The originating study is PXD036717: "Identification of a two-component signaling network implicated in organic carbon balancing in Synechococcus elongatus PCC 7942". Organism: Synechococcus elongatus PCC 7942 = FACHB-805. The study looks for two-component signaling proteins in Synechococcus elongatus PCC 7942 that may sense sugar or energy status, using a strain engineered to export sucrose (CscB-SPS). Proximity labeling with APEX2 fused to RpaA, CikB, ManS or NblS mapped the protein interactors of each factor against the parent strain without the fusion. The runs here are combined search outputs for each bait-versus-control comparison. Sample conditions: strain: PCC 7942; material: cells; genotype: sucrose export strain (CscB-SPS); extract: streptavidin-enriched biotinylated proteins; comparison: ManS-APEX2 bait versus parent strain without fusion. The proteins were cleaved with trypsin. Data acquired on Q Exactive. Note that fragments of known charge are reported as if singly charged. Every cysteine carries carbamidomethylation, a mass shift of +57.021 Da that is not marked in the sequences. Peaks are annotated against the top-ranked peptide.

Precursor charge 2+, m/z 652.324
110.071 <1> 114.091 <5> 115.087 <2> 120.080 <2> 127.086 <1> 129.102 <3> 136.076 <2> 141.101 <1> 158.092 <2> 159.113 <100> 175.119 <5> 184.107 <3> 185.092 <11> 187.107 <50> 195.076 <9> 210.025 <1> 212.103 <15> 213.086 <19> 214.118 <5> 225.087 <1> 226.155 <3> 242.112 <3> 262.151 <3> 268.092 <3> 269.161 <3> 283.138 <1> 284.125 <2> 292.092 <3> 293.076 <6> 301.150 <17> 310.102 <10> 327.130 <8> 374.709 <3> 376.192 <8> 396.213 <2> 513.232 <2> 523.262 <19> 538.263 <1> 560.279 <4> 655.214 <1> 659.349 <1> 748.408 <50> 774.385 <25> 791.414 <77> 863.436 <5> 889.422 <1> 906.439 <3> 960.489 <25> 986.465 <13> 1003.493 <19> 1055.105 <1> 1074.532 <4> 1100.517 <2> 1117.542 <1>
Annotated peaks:
120.080: Imm-F
158.092: y1-17
159.113: a2
175.119: y1
184.107: int NP-28
185.092: int PD-28
187.107: b2
212.103: int NP
213.086: int PD
214.118: int VN
262.151: y2
269.161: int PK[Carbamyl]
283.138: b3-18
284.125: b3-17
301.150: b3
327.130: int NPD
376.192: y3
396.213: y6^2
513.232: b5
523.262: y4
774.385: y6-17
791.414: y6
889.422: y7-17
906.439: y7
986.465: y8-17
1003.493: y8
1100.517: y9-17
1117.542: y9
Interpretation: SVNPDPK[Carbamyl]FNSR (90%)
Bonds covered: 8 of 10; Order taken from the database: S1-V2, P6-K7